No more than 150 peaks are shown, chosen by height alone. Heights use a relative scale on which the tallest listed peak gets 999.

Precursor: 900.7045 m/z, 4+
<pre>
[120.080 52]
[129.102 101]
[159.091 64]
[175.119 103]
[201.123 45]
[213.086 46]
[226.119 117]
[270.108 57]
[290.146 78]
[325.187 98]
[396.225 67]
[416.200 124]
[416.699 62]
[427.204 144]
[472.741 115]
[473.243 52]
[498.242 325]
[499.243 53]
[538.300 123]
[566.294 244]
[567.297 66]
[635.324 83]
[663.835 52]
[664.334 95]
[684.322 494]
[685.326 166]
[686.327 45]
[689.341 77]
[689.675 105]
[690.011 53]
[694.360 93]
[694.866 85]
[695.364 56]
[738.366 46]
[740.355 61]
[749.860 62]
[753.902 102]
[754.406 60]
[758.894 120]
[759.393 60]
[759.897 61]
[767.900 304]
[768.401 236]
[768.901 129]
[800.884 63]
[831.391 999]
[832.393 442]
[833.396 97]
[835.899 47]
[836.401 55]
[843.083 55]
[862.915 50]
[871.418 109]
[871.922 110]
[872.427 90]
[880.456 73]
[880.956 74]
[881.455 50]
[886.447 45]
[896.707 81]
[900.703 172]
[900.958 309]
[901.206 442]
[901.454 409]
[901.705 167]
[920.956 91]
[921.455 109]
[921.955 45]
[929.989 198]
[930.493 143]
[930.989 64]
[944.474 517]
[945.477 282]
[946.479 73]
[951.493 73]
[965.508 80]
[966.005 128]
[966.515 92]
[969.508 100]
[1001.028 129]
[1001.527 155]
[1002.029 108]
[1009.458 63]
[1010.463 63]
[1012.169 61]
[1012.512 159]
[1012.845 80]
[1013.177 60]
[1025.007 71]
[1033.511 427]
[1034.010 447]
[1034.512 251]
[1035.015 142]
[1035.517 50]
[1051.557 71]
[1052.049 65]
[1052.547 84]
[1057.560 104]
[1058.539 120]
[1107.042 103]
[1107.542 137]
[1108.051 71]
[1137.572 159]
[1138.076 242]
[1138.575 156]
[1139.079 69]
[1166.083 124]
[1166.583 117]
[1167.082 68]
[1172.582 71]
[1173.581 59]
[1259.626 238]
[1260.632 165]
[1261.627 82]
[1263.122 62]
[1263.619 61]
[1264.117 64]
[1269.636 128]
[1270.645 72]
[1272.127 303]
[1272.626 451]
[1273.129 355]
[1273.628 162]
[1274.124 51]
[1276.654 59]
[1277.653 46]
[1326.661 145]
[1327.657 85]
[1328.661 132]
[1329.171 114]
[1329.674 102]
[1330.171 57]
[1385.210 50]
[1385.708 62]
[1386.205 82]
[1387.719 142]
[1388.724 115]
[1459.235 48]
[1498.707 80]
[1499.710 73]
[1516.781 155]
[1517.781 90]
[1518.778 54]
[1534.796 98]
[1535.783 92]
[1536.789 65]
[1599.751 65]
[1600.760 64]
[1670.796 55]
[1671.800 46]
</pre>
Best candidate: VTVEHPDKLE[Dehydrated]EKFPQVAATGDGPDIIFWAHDR
How sure: outside chance, 30%
Competing matches: VTVEHPDKLEE[Dehydrated]KFPQVAATGDGPDIIFWAHDR (outside chance, 30%); VTVEHPD[Dehydrated]KLEEKFPQVAATGDGPDIIFWAHDR (outside chance, 25%)
From protein: Maltose/maltodextrin-binding periplasmic protein (malE, P0AEX9)
Fragment annotation under the best match: imm F 120.080; imm W 159.091; y1+ 175.119; b2+ 201.123; int(PD) 213.086; int(PQ) 226.119; int(DGP) 270.108; y2+ 290.146; int(PQV) 325.187; int(PQVA) 396.225; y6++ 416.200; y6++ M+1 416.699; y3+ 427.204; y7++ 472.741; y7++ M+1 473.243; y4+ 498.242; y4+ M+1 499.243; a5+ 538.300; b5+ 566.294; b5+ M+1 567.297; y10++ 635.324; y11++ 663.835; y5+ 684.322; y5+ M+1 685.326; y5+ M+2 686.327; y19+++ 689.341; y19+++ M+1 689.675; y19+++ M+2 690.011; b12++ 694.360; b12++ M+1 694.866; b12++ M+2 695.364; y20+++ 738.366; y13++ 749.860; b13-H2O++ 758.894; b13-H2O++ M+1 759.393; b13-H2O++ M+2 759.897; b13++ 767.900; b13++ M+1 768.401; b13++ M+2 768.901; y6+ 831.391; y6+ M+1 832.393; y6+ M+2 833.396; y15++ 835.899; y15++ M+1 836.401; y16++ 871.418; y16++ M+1 871.922; y16++ M+2 872.427; b15++ 880.456; b15++ M+1 880.956; b15++ M+2 881.455; precursor++++ 900.703; precursor++++ M+1 900.958; precursor++++ M+2 901.206; precursor++++ M+3 901.454; y17++ 920.956; y17++ M+1 921.455; y17++ M+2 921.955; b16++ 929.989; b16++ M+1 930.493; b16++ M+2 930.989; y7+ 944.474; y7+ M+1 945.477; y7+ M+2 946.479; b17++ 965.508; b17++ M+1 966.005; b18++ 1001.028; b18++ M+1 1001.527; b18++ M+2 1002.029; y27+++ 1012.169; y27+++ M+1 1012.512; y27+++ M+2 1012.845; y27+++ M+3 1013.177; y19++ 1033.511; y19++ M+1 1034.010; y19++ M+2 1034.512; y19++ M+3 1035.015; b19++ 1051.557; b19++ M+1 1052.049; b19++ M+2 1052.547; y8+ 1057.560; b29+++ 1058.539; y20++ 1107.042; y20++ M+1 1107.542; y20++ M+2 1108.051; b21++ 1137.572; b21++ M+1 1138.076; b21++ M+2 1138.575; b21++ M+3 1139.079; b22++ 1166.083; b22++ M+1 1166.583; b22++ M+2 1167.082; y9+ 1172.582; y9+ M+1 1173.581; b11+ 1259.626; b11+ M+1 1260.632; b11+ M+2 1261.627; b24-H2O++ 1263.122; b24-H2O++ M+1 1263.619; b24-H2O++ M+2 1264.117; y10+ 1269.636; y10+ M+1 1270.645; b24++ 1272.127; b24++ M+1 1272.626; b24++ M+2 1273.129; b24++ M+3 1273.628; y11+ 1326.661; y11+ M+1 1327.657; b25++ 1328.661; b25++ M+1 1329.171; b25++ M+2 1329.674; b25++ M+3 1330.171; b26++ 1385.210; b26++ M+1 1385.708; b26++ M+2 1386.205; b12+ 1387.719; b12+ M+1 1388.724; y13+ 1498.707; y13+ M+1 1499.710; b13-H2O+ 1516.781; b13-H2O+ M+1 1517.781; b13-H2O+ M+2 1518.778; b13+ 1534.796; y14+ 1599.751; y14+ M+1 1600.760; y15+ 1670.796; y15+ M+1 1671.800

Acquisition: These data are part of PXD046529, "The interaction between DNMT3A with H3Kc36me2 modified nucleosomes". Organism of origin: Homo sapiens. The sample: material: recombinant DNMT3A1 (1-427) in complex with H3Kc36me2 nucleosomes; treatment: EDC/sulfo-NHS cross-linking; extract: gel bands above DNMT3A1 1-427, tryptic digest. The peptides come from proteins digested with trypsin. Mass spectrometer: Orbitrap Fusion Lumos.